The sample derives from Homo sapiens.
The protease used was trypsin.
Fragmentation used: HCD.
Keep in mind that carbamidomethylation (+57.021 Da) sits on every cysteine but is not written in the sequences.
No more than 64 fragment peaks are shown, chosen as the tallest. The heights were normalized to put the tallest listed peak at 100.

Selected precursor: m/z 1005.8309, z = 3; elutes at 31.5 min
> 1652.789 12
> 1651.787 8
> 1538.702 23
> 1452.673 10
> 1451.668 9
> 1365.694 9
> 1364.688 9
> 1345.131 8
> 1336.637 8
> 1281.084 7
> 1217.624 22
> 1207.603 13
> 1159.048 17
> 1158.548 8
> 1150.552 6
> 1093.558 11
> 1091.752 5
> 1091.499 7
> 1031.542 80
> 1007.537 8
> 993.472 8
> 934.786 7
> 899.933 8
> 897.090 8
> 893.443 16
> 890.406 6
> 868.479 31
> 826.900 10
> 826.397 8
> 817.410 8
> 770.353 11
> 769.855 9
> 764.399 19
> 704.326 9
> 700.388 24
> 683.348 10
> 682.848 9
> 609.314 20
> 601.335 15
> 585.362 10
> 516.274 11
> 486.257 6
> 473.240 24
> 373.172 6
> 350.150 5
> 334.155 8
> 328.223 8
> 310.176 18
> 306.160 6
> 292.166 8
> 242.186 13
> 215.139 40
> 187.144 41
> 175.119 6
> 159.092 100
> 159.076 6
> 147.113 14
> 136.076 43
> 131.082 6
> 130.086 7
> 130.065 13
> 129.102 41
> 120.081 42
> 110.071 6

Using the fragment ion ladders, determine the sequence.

The precursor m/z of 1005.8309 at charge 3+ translates to a neutral mass of 3014.471 Da.

The y-ion series, read from the C-terminus, with a start of 19.018 (water plus a proton):
y1 147.113: +128.095 = K
y2 310.176: +163.063 = Y
y3 473.240: +163.064 = Y
y4 601.335: +128.095 = K
y5 764.399: +163.064 = Y
y6 893.443: +129.044 = E
y8 1093.558: +200.115 = a gap that could be L/I + S, or T + V
y9 1207.603: +114.045 = N
y10 1336.637: +129.034 = E
y11 1451.668: +115.031 = D
y12 1538.702: +87.034 = S
y13 1651.787: +113.085 = L/I
Remainder from the last y ion to MH+: 1363.69 = residues not identified by this step

b ladder, starting at 1.007 for a proton, read from the N-terminus:
b2 215.139: +214.132 = a gap that could be L/I + T
b3 328.223: +113.084 = L/I
b5 585.362: +257.139 = a gap that could be E + K, or R + T
b6 700.388: +115.026 = D
b8 868.479: +168.091 = a gap that could be A + P
b9 1031.542: +163.063 = Y
b10 1217.624: +186.082 = W
b11 1364.688: +147.064 = F

Putting the steps together: [214.132 Da]L[257.139 Da]D[168.091 Da]YWFLSDEN[200.115 Da]EYKYYK. This is not a full sequence. Read L as L or I.

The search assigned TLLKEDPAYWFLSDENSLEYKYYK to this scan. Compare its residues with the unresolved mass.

The gap of 214.132 is TL, calculated 214.132.
The gap of 257.139 is KE, calculated 257.138.
The gap of 168.091 is PA, calculated 168.090.
The gap of 200.115 is SL, calculated 200.116.
Calculated mass 3014.459 Da; observed 3014.471 Da.

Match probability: 0.99
Peak annotations:
147.113	y1
310.176	y2
473.240	y3
601.335	y4
764.399	y5
893.443	y6
1093.558	y8
1207.603	y9
1336.637	y10
1451.668	y11
1538.702	y12
769.855	y12++
1651.787	y13
826.397	y13++
899.933	y14++
1158.548	y18++
215.139	b2
328.223	b3
585.362	b5
700.388	b6
868.479	b8
1031.542	b9
516.274	b9++
1217.624	b10
609.314	b10++
1364.688	b11
682.848	b11++
129.102	y1-H2O
130.086	y1-NH3
292.166	y2-H2O
1345.131	b22-NH3++
187.144	a2
242.186	LK internal
306.160	WF-CO internal
334.155	WF internal
350.150	YW internal
373.172	KED internal
486.257	LKED internal
120.081	Imm-F
136.076	Imm-Y
159.092	Imm-W
683.348	b11++ M+1
770.353	y12++ M+1
826.900	y13++ M+1
1159.048	y18++ M+1
1365.694	b11 M+1
1452.673	y11 M+1
1652.789	y13 M+1